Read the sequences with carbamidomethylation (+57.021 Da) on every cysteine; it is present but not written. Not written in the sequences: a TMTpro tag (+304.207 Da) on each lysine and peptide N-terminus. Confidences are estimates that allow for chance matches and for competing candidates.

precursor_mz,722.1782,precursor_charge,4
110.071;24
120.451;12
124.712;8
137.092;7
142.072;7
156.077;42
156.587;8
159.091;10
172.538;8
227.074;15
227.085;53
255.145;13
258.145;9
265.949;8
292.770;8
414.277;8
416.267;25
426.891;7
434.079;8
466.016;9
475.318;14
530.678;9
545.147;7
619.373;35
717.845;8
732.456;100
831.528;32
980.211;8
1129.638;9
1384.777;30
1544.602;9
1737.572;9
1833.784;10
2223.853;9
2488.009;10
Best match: AVGSIVLSGVTLSPGPTSLVGHALIVH (60%); or something else (40%)
Measured neutral mass: 2884.684 Da
Fragment annotation: 156.077: y_1, 255.145: y_2, 475.318: b_2, 619.373: b_4, 732.456: b_5, 831.528: b_6, 258.145: internal GSI, 110.071: immonium H

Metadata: Proteolytic enzyme: trypsin. The experiment used Orbitrap Exploris 480 as its mass spectrometer. Where isotope peaks gave a fragment's charge, it was converted to its singly charged m/z.